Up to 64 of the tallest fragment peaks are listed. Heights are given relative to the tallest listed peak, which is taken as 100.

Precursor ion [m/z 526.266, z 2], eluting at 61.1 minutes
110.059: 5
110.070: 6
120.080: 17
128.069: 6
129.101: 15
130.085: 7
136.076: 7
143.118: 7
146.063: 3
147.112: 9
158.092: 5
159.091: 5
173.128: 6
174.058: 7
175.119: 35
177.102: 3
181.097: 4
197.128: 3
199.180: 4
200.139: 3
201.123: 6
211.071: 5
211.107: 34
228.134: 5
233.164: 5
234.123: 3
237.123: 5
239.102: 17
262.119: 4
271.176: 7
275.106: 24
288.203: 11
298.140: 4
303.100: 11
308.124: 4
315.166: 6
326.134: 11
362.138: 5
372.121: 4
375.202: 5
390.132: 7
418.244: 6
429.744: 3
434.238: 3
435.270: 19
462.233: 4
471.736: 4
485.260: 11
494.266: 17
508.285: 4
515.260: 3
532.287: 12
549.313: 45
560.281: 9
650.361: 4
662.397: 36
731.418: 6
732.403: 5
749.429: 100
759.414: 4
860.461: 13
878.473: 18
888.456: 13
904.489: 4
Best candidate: (ac)-MESLNFIR 0.99
Modifications: acetylation on the N-terminus; Calculated mass: 1050.5168 Da; Protein match: B-lymphocyte antigen CD20 (MS4A1, P11836); Residues: 149-156; Neutral mass: 1050.517 Da; Order taken from the database: none
Ions assigned:
110.059: 5 ?
110.070: 6 ?
120.080: 17 imm. F
128.069: 6 ?
129.101: 15 ?
130.085: 7 ?
136.076: 7 ?
143.118: 7 ?
146.063: 3 a1
147.112: 9 ?
158.092: 5 y1-NH3
159.091: 5 ?
173.128: 6 internal-SL-CO
174.058: 7 b1
175.119: 35 y1
177.102: 3 ?
181.097: 4 ?
197.128: 3 ?
199.180: 4 ?
200.139: 3 internal-LN-CO
201.123: 6 internal-SL
211.071: 5 ?
211.107: 34 ?
228.134: 5 internal-LN
233.164: 5 ?
234.123: 3 internal-NF-CO
237.123: 5 ?
239.102: 17 ?
262.119: 4 internal-NF
271.176: 7 y2-NH3
275.106: 24 a2
288.203: 11 y2
298.140: 4 ?
303.100: 11 b2
308.124: 4 ?
315.166: 6 internal-SLN
326.134: 11 ?
362.138: 5 a3
372.121: 4 b3-H2O
375.202: 5 internal-LNF
390.132: 7 b3
418.244: 6 y3-NH3
429.744: 3 ?
434.238: 3 ?
435.270: 19 y3
462.233: 4 internal-SLNF
471.736: 4 ?
485.260: 11 ?
494.266: 17 ?
508.285: 4 ?
515.260: 3 ?
532.287: 12 y4-NH3
549.313: 45 y4
560.281: 9 ?
650.361: 4 ?
662.397: 36 y5
731.418: 6 y6-H2O
732.403: 5 y6-NH3
749.429: 100 y6
759.414: 4 ?
860.461: 13 y7-H2O
878.473: 18 y7
888.456: 13 ?
904.489: 4 ?

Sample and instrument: Taxon: Homo sapiens. Conditions of this sample: clinical group: histologically normal; time: adult; material: B cells; extract: SDS-PAGE gel protein fractionation; method: gel fractionation, LTQ Orbitrap Elite; fraction: 17. The digesting enzyme was trypsin. Fragmentation | HCD.